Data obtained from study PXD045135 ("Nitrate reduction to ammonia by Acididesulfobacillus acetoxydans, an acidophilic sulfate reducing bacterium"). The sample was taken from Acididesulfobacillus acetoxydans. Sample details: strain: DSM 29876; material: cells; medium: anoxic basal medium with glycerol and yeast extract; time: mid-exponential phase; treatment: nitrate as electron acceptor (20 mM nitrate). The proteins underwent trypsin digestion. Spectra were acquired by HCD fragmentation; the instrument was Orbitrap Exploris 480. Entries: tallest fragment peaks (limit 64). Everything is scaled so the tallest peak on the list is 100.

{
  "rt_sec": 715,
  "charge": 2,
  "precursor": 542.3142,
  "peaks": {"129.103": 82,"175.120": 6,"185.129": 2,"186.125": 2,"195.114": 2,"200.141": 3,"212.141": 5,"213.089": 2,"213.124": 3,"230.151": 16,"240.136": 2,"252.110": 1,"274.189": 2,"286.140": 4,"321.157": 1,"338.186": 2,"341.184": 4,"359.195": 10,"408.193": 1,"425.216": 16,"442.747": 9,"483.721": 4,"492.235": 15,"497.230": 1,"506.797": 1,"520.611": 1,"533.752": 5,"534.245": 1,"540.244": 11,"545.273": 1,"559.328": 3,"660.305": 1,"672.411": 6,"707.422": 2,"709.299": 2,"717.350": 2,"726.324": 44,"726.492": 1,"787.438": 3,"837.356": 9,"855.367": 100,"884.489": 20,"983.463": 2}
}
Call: AKPDLGVEVR, probability 90%
PTMs: none
Mass error: +5.0 ppm
Explained intensity: 13%
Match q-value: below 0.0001
Order taken from the database: G6-E8
Fragment ions: y1 (175.12) | b2 (200.14) | y2 (274.19) | y8++ (442.75) | y9++ (506.80) | y5 (559.33) | y6 (672.41) | y7 (787.44) | y8 (884.49)
Apparently also in the isolation window: TKEWDSYR (2+), giving b2 (230.15) | y2 (338.19) | b3 (359.20) | y3 (425.22) | y4 (540.24) | b4 (545.27) | b5 (660.31) | y5 (726.32) | y6 (855.37) | y7 (983.46)